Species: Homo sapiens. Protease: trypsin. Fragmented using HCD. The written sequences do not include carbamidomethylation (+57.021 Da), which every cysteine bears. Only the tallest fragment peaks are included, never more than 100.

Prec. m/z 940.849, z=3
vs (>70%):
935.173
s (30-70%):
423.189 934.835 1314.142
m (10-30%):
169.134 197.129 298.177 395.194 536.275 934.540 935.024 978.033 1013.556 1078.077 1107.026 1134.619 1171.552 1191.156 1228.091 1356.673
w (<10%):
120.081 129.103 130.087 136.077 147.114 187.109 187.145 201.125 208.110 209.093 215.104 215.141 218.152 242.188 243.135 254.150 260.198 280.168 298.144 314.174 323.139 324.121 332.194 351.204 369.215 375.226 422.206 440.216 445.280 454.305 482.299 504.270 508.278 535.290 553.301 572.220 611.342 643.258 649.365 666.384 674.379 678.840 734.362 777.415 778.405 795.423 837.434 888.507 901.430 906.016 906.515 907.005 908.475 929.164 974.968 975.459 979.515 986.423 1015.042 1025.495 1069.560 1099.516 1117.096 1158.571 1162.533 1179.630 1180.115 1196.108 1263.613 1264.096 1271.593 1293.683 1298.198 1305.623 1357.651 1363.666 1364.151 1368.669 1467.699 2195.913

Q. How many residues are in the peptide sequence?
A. Length: 26 residues.

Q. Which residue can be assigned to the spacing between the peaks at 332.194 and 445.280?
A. The spacing comes out at 113.086. That corresponds to leucine or isoleucine (L/I), residue mass 113.084.

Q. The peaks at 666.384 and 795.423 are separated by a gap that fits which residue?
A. Subtraction gives 129.039, which matches the residue mass of glutamate (E) (129.043).

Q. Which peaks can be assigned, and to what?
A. y1+ 147.114; y2+ 218.152; y3+ 332.194; y4+ 445.280; y6+ 674.379; y8+ 888.507; y16++ 906.016; y18++ 978.033; y19++ 1013.556; y20++ 1078.077; y21++ 1134.619; y22++ 1191.156; y24++ 1298.198; b4+ 440.216; b5+ 553.301; b6+ 666.384; b7+ 795.423; y1-H2O+ 129.103; y1-NH3+ 130.087; y2-NH3+ 201.125; y20-NH3++ 1069.560; b2-H2O+ 208.110; b2-NH3+ 209.093; b3-H2O+ 323.139; b3-NH3+ 324.121; b4-H2O+ 422.206; b4-NH3+ 423.189; b5-H2O+ 535.290; b5-NH3+ 536.275; b6-NH3+ 649.365; b7-H2O+ 777.415; b7-NH3+ 778.405; b22-H2O++ 1179.630; b22-NH3++ 1180.115; b24-NH3++ 1293.683; p-H2O+++ 934.835; p-NH3+++ 935.173; int. DV-CO 187.109; int. TL-CO 187.145; int. TL-H2O 197.129; int. DV 215.104; int. TL 215.141; int. LE 243.135; int. LEA 314.174; y16++ iso1 906.515

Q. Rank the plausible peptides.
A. QPDVILEASGPEAIQIRDTLTQLNAK
Assignment confidence: 99%

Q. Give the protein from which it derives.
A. Utrophin (UTRN, P46939), residues 1931 to 1956.